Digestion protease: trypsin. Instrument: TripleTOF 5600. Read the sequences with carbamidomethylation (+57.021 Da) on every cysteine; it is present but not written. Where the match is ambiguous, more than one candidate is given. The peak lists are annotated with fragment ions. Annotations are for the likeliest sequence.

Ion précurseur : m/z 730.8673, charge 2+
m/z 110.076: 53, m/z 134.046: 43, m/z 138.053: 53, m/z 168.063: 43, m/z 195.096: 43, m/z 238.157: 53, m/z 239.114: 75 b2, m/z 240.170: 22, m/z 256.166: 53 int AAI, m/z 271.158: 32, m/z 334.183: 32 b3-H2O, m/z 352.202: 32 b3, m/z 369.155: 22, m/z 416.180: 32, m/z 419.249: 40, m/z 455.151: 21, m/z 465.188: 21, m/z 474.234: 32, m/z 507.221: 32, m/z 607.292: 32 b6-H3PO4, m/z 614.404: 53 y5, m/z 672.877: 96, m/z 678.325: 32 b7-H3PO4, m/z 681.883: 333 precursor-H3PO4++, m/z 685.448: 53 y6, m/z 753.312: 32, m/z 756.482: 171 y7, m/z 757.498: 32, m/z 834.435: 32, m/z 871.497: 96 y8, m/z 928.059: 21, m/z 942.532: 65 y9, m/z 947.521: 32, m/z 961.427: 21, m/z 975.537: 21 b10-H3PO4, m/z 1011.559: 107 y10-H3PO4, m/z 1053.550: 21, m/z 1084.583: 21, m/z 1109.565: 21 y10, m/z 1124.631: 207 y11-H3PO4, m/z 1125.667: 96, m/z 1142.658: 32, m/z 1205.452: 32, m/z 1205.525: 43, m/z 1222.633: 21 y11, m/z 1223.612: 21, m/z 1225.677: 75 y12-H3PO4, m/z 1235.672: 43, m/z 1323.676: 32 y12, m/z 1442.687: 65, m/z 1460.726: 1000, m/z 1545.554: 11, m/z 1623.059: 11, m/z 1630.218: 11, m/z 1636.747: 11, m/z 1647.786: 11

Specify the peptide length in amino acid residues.
Length: 13 residues.

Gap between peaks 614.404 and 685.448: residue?
Spacing 71.044 -> alanine (A), residue mass 71.037.

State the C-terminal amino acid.
R, that is, arginine.

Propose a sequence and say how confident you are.
1) HTLS[Phospho]ADAAILNVR	very high

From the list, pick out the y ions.
y5, y6, y7, y8, y9, y10, y11 and y12.

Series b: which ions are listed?
b2 and b3.

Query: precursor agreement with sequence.
Calc. m/z 730.8665, error +1.1 ppm.

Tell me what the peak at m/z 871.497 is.
m/z 871.497 is y8: the last 8 residues (DAAILNVR), charge 1+.